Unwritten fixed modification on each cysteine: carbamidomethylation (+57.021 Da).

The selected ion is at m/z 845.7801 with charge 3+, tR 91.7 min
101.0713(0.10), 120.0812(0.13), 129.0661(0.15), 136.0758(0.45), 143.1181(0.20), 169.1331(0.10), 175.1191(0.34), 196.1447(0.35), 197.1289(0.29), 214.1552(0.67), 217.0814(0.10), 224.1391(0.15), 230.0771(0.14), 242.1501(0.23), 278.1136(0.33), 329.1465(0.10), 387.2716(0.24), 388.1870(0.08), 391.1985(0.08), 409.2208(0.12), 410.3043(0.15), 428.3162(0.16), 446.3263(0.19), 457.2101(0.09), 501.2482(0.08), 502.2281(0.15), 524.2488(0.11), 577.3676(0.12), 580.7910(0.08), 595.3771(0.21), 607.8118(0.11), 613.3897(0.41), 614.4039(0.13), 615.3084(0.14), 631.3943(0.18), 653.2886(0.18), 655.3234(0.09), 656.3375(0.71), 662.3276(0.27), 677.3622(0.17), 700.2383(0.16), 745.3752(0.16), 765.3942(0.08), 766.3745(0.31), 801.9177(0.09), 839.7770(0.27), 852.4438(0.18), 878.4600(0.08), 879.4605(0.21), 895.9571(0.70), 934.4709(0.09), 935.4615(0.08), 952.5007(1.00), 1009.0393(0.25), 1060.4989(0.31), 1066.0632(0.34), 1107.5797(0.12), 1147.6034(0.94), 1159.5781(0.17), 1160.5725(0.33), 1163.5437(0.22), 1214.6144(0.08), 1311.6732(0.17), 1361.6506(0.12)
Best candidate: QIYNILSTLGLRPSTTDCDIVR [0.99]
Modifications: only the fixed ones
Chemical formula: C109H183N31O36S
Monoisotopic mass: 2534.3163 Da
Mass error: +0.9 ppm
Intensity explained: 53%
Measured neutral mass: 2534.318 Da
Order taken from the database: Q1-I2, G10-R12, P13-D17, C18-D19, I20-V21
What each peak is:
101.0713	a1
136.0758	imm. Y
175.1191	y1
214.1552	a2
217.0814	int. TD
224.1391	b2-H2O
242.1501	b2
278.1136	int. YN
387.2716	y3
388.1870	b3-NH3
391.1985	int. IYN
501.2482	b4-H2O
502.2281	b4-NH3
615.3084	b5-NH3
662.3276	y5
745.3752	y13^2+
765.3942	y20^3+
801.9177	y14^2+
839.7770	precursor-H2O^3+
852.4438	y15^2+
895.9571	y16^2+
952.5007	y17^2+
1009.0393	y18^2+
1066.0632	y19^2+
1147.6034	y20^2+
1163.5437	y10

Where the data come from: Biological source: Homo sapiens. Experimental condition: material: liver tissue; method: LC-MS/MS, Q Exactive HF. Protein digestion was performed with trypsin. Fragmented by HCD.